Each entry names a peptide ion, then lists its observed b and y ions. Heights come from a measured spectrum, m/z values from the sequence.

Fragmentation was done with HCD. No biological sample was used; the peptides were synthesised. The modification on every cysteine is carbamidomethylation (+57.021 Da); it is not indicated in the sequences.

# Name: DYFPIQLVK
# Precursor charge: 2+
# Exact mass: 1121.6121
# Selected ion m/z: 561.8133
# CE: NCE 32
147.113 : 70 y1
246.181 : 30 y2
279.098 : 599 b2
349.234 : 320 y6++
359.265 : 60 y3
422.768 : 190 y7++
426.166 : 30 b3
487.324 : 100 y4
600.408 : 80 y5
697.461 : 999 y6
844.529 : 300 y7

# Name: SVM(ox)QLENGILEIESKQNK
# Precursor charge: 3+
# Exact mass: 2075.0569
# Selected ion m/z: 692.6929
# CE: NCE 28
147.113 : 161 y1
187.108 : 392 b2
261.156 : 89 y2
334.143 : 321 b3
423.738 : 71 y7++
462.202 : 89 b4
544.801 : 196 y9++
575.286 : 89 b5
604.341 : 178 y5
629.854 : 196 y11++
686.875 : 268 y12++
733.384 : 410 y6
751.396 : 999 y13++
807.938 : 857 y14++
846.468 : 303 y7
871.968 : 857 y15++
945.485 : 946 y16++
975.511 : 339 y8
1088.595 : 410 y9

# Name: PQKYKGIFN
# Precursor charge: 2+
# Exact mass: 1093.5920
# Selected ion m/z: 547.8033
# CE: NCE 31
133.061 : 430 y1
226.119 : 949 b2
280.129 : 490 y2
354.214 : 130 b3
408.242 : 170 b7++
435.248 : 30 y7++
481.777 : 999 b8++
499.277 : 210 y8++
517.277 : 130 b4
578.330 : 150 y5
645.372 : 80 b5
702.393 : 70 b6
741.393 : 410 y6
815.477 : 350 b7
869.488 : 939 y7
962.546 : 140 b8
997.547 : 190 y8

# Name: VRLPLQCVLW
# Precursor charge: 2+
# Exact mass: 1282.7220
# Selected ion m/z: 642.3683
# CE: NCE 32
205.097 : 799 y1
256.177 : 70 b2
290.202 : 10 b5++
318.181 : 450 y2
354.232 : 180 b6++
369.261 : 90 b3
434.247 : 400 b7++
466.314 : 10 b4
483.781 : 100 b8++
540.323 : 20 b9++
579.398 : 220 b5
707.456 : 490 b6
867.487 : 579 b7
915.476 : 60 y7
966.555 : 999 b8
1079.639 : 779 b9

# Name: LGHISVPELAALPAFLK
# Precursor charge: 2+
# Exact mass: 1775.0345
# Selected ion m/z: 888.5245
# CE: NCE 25
308.172 : 250 b3
407.265 : 20 y3
421.256 : 190 b4
508.288 : 100 b5
509.290 : 10 b10++
575.355 : 190 y5
607.356 : 480 b6
688.439 : 30 y6
759.476 : 40 y7
803.472 : 170 y15++
830.513 : 40 y8
831.983 : 20 y16++
943.598 : 20 y9
946.536 : 20 b9
1017.573 : 20 b10
1088.610 : 30 b11
1169.693 : 999 y11
1201.694 : 80 b12
1268.761 : 90 y12
1355.793 : 300 y13
1468.877 : 70 y14

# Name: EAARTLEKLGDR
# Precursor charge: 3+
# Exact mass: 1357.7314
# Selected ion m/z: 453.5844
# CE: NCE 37
175.119 : 999 y1
201.087 : 30 b2
290.146 : 30 y2
347.167 : 649 y3
428.225 : 70 b4
460.251 : 939 y4
466.264 : 80 y8++
529.273 : 80 b5
579.833 : 220 y10++
588.346 : 240 y5
615.352 : 230 y11++
642.357 : 120 b6
717.389 : 160 y6
771.400 : 210 b7
899.495 : 110 b8
931.521 : 30 y8

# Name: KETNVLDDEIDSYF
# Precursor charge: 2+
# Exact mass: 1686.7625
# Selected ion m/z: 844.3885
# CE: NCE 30
166.086 : 500 y1
258.145 : 110 b2
329.150 : 999 y2
359.193 : 60 b3
416.182 : 50 y3
522.746 : 150 b9++
572.304 : 490 b5
579.288 : 50 b10++
636.801 : 90 b11++
680.317 : 100 b12++
685.388 : 440 b6
800.415 : 290 b7
915.442 : 270 b8
1044.484 : 799 b9
1157.568 : 330 b10
1272.595 : 280 b11
1359.627 : 310 b12

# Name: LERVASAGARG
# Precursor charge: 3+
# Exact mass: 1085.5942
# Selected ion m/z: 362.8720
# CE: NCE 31
232.140 : 50 y2
303.178 : 130 y3
360.199 : 999 y4
399.235 : 270 b3
422.741 : 340 y9++
431.236 : 579 y5
487.262 : 969 y10++
498.303 : 130 b4
518.268 : 480 y6
569.341 : 210 b5
589.305 : 150 y7
656.373 : 160 b6
688.374 : 70 y8

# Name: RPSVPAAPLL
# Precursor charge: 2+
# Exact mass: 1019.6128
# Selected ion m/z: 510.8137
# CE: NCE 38
132.102 : 60 y1
245.186 : 90 y2
269.161 : 50 b5++
304.679 : 20 b6++
340.198 : 50 b7++
342.239 : 130 y3
413.276 : 10 y4
440.262 : 80 b4
581.366 : 20 y6
608.352 : 290 b6
679.389 : 999 b7
889.525 : 40 b9

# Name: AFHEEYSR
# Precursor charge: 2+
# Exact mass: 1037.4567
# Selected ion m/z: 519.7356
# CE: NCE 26
175.119 : 20 y1
219.113 : 30 b2
262.151 : 10 y2
356.172 : 130 b3
410.683 : 999 y6++
425.214 : 40 y3
484.217 : 130 y7++
485.214 : 40 b4
554.257 : 100 y4
614.257 : 20 b5
683.299 : 280 y5
820.358 : 150 y6

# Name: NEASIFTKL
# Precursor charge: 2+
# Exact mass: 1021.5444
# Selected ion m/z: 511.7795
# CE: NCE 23
132.102 : 350 y1
244.093 : 529 b2
260.197 : 110 y2
315.130 : 190 b3
361.245 : 70 y3
402.162 : 60 b4
446.232 : 60 b8++
454.758 : 80 y8++
508.313 : 300 y4
621.397 : 120 y5
662.314 : 60 b6
708.429 : 430 y6
779.466 : 999 y7
891.457 : 110 b8

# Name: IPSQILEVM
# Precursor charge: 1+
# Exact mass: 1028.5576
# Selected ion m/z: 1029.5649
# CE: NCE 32
211.144 : 110 b2
249.127 : 30 y2
298.176 : 60 b3
426.235 : 999 b4
539.319 : 569 b5
652.403 : 140 b6
781.445 : 220 b7
880.514 : 50 b8